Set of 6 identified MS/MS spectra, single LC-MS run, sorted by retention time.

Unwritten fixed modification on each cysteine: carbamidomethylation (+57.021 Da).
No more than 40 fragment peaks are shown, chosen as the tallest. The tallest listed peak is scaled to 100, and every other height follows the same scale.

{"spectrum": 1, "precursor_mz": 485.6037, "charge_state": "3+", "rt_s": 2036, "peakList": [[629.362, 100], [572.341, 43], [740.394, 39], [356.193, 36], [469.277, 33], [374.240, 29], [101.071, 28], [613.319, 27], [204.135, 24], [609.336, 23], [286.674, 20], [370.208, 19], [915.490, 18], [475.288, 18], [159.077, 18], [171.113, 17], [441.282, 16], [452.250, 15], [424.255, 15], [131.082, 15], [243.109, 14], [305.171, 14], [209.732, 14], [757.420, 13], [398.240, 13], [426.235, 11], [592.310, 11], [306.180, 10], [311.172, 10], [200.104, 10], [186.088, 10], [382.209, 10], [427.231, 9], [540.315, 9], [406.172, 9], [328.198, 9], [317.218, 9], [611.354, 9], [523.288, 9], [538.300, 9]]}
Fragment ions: 204.135 = y2; 317.218 = y3; 374.240 = y4; 475.288 = y5; 572.341 = y6; 286.674 = y6++; 629.362 = y7; 757.420 = y8; 915.490 = y10; 171.113 = b2; 356.193 = b4; 469.277 = b5; 540.315 = b6; 611.354 = y7-H2O; 306.180 = y7-H2O++; 740.394 = y8-NH3; 370.208 = y8-H2O++; 452.250 = b5-NH3; 523.288 = b6-NH3; 609.336 = b7-H2O; 328.198 = a4; 441.282 = a5; 131.082 = internal AS-CO; 159.077 = internal AS; 186.088 = internal AN; 200.104 = internal AQ; 243.109 = internal GAN; 426.235 = internal PTGLG; 101.071 = immonium Q
Candidate sequences: {"LGANIASAQGPTGLGK": "near certain"}
Monoisotopic mass: 1453.7889 Da; Matched intensity: 82%

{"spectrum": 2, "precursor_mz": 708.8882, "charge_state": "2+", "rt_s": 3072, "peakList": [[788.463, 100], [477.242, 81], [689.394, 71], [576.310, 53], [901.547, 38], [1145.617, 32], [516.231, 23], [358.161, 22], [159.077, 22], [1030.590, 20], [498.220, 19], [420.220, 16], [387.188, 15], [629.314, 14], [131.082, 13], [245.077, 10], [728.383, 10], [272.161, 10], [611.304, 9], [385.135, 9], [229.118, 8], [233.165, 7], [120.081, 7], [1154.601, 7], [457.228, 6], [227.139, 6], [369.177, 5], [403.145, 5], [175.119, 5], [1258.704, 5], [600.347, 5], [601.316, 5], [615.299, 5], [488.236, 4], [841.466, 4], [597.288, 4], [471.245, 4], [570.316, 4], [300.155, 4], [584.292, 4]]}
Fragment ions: 175.119 = y1; 420.220 = y4; 477.242 = y5; 576.310 = y6; 689.394 = y7; 788.463 = y8; 901.547 = y9; 1030.590 = y10; 1145.617 = y11; 1258.704 = y12; 159.077 = b2; 272.161 = b3; 387.188 = b4; 516.231 = b5; 629.314 = b6; 728.383 = b7; 841.466 = b8; 369.177 = b4-H2O; 498.220 = b5-H2O; 611.304 = b6-H2O; 131.082 = a2; 488.236 = a5; 601.316 = a6; 229.118 = internal LD; 245.077 = internal DE; 300.155 = internal ALD; 358.161 = internal LDE; 457.228 = internal DEIV; 471.245 = internal LDEI
Candidate sequences: {"SALDEIVLVGGSTR": "near certain"}
Monoisotopic mass: 1415.7620 Da; Matched intensity: 91%

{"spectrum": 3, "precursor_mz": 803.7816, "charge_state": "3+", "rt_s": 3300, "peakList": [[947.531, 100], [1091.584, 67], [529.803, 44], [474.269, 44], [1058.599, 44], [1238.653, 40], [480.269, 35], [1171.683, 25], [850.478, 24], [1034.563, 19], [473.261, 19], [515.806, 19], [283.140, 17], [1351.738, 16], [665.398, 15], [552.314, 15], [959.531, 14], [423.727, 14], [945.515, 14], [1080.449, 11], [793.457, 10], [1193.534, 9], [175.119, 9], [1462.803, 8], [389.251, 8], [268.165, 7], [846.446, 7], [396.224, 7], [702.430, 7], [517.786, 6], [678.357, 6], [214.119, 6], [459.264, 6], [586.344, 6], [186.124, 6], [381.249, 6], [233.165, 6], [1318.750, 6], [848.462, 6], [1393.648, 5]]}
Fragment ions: 175.119 = y1; 389.251 = y3; 552.314 = y4; 665.398 = y5; 793.457 = y6; 850.478 = y7; 947.531 = y8; 474.269 = y8++; 1034.563 = y9; 517.786 = y9++; 1091.584 = y10; 1238.653 = y11; 1351.738 = y12; 268.165 = b3; 381.249 = b4; 702.430 = b7; 959.531 = b9; 480.269 = b9++; 1058.599 = b10; 529.803 = b10++; 1171.683 = b11; 586.344 = b11++; 1318.750 = b12; 1462.803 = b14; 186.124 = y3-H2O++; 283.140 = internal PGQ; 396.224 = internal PGQL
Candidate sequences: {"LPGLIAHQEVLFGSPGQLYTIR": "near certain"}
Monoisotopic mass: 2408.3216 Da; Matched intensity: 82%

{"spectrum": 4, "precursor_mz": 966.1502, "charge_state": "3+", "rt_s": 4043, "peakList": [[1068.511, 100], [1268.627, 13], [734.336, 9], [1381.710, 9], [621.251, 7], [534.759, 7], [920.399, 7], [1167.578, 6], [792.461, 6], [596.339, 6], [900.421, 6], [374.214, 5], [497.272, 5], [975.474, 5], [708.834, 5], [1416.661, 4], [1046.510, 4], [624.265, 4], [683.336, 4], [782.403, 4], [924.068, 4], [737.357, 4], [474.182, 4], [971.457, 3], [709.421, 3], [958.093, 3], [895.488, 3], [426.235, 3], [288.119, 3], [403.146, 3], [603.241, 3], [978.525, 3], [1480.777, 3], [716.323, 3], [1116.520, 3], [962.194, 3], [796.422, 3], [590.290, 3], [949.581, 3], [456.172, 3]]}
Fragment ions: 374.214 = y3; 590.290 = y5; 737.357 = y6; 900.421 = y7; 971.457 = y8; 1068.511 = y9; 534.759 = y9++; 1167.578 = y10; 1268.627 = y11; 1381.710 = y12; 1480.777 = y13; 403.146 = b4; 474.182 = b5; 621.251 = b6; 734.336 = b7; 920.399 = b9; 1116.520 = b11; 1416.661 = b14; 456.172 = b5-H2O; 603.241 = b6-H2O; 716.323 = b7-H2O; 288.119 = internal SEA; 426.235 = internal PVTQ; 497.272 = internal PVTQA; 596.339 = internal PVTQAV
Candidate sequences: {"ADSEAFLGEPVTQAVITVPAYFTDAQR": "near certain"}
Monoisotopic mass: 2895.4291 Da; Matched intensity: 80%

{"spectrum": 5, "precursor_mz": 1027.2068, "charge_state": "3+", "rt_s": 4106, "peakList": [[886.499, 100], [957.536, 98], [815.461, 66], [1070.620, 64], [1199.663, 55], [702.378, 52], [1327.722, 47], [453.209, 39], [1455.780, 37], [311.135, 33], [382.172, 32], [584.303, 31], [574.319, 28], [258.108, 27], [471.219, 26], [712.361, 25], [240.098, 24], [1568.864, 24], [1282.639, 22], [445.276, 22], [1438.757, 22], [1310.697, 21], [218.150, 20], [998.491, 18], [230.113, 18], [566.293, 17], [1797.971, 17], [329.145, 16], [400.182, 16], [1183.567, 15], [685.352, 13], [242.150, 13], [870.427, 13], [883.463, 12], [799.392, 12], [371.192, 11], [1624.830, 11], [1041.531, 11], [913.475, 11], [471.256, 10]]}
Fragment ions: 218.150 = y2; 445.276 = y4; 574.319 = y5; 702.378 = y6; 815.461 = y7; 886.499 = y8; 957.536 = y9; 1070.620 = y10; 1199.663 = y11; 1327.722 = y12; 1455.780 = y13; 1568.864 = y14; 1797.971 = y16; 258.108 = b2; 329.145 = b3; 400.182 = b4; 471.219 = b5; 584.303 = b6; 712.361 = b7; 799.392 = b8; 870.427 = b9; 998.491 = b10; 1183.567 = b12; 1282.639 = b13; 1624.830 = b16; 685.352 = y6-NH3; 1310.697 = y12-NH3; 1438.757 = y13-NH3; 240.098 = b2-H2O; 311.135 = b3-H2O; 382.172 = b4-H2O; 453.209 = b5-H2O; 566.293 = b6-H2O; 230.113 = a2; 242.150 = internal LQ; 371.192 = internal QEL; 471.256 = internal TQLQ
Candidate sequences: {"EQAAALQSAQGQVTQLQQELAALQENLAK": "near certain"}
Monoisotopic mass: 3078.5946 Da; Matched intensity: 97%

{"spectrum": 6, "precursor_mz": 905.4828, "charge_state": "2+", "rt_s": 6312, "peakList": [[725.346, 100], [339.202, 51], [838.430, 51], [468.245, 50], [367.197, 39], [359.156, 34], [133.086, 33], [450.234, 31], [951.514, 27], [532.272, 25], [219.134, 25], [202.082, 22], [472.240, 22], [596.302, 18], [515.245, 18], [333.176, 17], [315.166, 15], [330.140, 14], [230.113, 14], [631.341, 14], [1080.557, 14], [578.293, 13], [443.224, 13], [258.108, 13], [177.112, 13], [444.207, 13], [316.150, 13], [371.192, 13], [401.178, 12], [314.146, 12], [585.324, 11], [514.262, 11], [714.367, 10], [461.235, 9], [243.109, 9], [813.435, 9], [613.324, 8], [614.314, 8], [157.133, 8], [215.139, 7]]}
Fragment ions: 219.134 = y2; 333.176 = y3; 461.235 = y5; 532.272 = y6; 631.341 = y7; 367.197 = b4; 468.245 = b5; 596.302 = b6; 725.346 = b7; 838.430 = b8; 951.514 = b9; 1080.557 = b10; 315.166 = y3-H2O; 316.150 = y3-NH3; 443.224 = y5-H2O; 444.207 = y5-NH3; 514.262 = y6-H2O; 515.245 = y6-NH3; 614.314 = y7-NH3; 450.234 = b5-H2O; 578.293 = b6-H2O; 339.202 = a4; 202.082 = internal NS; 215.139 = internal IT; 230.113 = internal TQ; 243.109 = internal GAN; 258.108 = internal QE; 314.146 = internal AGAN; 330.140 = internal GANS; 359.156 = internal TQE; 371.192 = internal QEL; 472.240 = internal ITQE
Candidate sequences: {"[Gln->pyro-Glu]-QAAITQELLEVVAGANSL": "near certain"}
Monoisotopic mass: 1808.9520 Da; Matched intensity: 87%

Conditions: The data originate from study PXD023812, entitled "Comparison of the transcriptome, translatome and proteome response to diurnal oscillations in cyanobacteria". Source species: Synechocystis sp. PCC 6803 substr. GT-I. Conditions of this sample: strain: PCC 6803 substrain GT-I; material: cells; medium: BG-11; setting: turbidostat photobioreactor, artificial day-night light regime, 7% CO2. Peptides were produced with trypsin as the protease. Which instrument and fragmentation? Q Exactive HF and HCD.